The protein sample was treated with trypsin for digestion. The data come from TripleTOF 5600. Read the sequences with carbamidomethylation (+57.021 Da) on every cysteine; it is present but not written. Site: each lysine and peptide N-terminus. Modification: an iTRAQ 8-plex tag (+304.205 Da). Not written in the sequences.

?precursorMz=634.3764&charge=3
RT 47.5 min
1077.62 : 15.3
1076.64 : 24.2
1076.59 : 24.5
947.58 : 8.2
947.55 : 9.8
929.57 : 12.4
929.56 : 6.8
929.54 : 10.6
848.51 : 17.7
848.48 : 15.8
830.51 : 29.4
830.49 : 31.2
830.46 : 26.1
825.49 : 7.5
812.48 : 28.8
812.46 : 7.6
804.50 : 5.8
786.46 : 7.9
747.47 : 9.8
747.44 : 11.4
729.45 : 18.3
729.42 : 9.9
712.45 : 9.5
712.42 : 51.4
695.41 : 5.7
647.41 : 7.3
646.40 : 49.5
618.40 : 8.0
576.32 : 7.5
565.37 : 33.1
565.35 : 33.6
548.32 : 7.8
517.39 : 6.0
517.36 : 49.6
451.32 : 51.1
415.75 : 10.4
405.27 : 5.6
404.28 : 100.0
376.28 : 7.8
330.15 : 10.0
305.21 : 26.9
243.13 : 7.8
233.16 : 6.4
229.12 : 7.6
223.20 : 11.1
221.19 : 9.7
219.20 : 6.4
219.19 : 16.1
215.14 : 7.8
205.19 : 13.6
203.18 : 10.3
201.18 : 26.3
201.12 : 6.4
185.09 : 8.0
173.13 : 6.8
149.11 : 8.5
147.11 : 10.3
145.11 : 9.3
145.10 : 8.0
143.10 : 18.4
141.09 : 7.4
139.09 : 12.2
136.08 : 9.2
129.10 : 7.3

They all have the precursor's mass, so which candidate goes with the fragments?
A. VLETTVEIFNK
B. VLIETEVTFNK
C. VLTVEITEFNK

A fits best.

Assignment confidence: 0.99
Assigned peaks:
- y_1, 451.32
- y_2, 565.37
- y_3, 712.42
- b_1, 404.28
- b_2, 517.36
- b_3, 646.40
- b_4, 747.47
- b_5, 848.51
- b_6, 947.58
- b_7, 1076.59
- y_2-NH3, 548.32
- y_3-NH3, 695.41
- b_4-H2O, 729.45
- b_5-H2O, 830.49
- b_6-H2O, 929.56
- a_1, 376.28
- a_3, 618.40
- internal TV-CO, 173.13
- internal TV, 201.12
- internal LE-CO, 215.14
- internal VE, 229.12
- internal LE, 243.13
- tag ion, 305.21